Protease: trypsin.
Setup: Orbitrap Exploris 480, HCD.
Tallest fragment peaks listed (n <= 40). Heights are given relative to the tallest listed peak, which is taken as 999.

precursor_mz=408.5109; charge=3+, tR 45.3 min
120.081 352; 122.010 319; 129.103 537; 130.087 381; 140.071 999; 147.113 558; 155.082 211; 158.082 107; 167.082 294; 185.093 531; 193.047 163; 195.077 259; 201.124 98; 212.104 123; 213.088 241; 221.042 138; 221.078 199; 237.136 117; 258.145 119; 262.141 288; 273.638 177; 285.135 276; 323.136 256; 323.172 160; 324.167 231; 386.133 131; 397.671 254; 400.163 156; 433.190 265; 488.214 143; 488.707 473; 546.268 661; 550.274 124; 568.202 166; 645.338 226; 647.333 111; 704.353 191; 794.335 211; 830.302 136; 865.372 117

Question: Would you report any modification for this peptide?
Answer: Yes; methylthio (MMTS) blocking on C5.

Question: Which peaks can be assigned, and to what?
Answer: imm. F 120.081, y1-H2O 129.103, y1-NH3 130.087, y1 147.113, int AC[Methylthio]-CO 193.047, b2-H2O 213.088, int AC[Methylthio] 221.042, int VH 237.136, y2 262.141, y4²⁺ 273.638, int HF 285.135, y5²⁺ 323.172, int C[Methylthio]VH 386.133, y6²⁺ 397.671, int HFD 400.163, y7²⁺ 433.190, y8-H2O²⁺ 488.214, y8-NH3²⁺ 488.707, y4 546.268, y5 645.338, y6 794.335, y7 865.372

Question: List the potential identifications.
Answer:
1. ETQAC[Methylthio]VHFDK, 99%

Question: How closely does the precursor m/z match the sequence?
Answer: Referenced to the computed m/z of 408.5110, the error is -0.2 ppm.

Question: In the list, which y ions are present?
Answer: y1, y2, y4, y5, y6 and y7.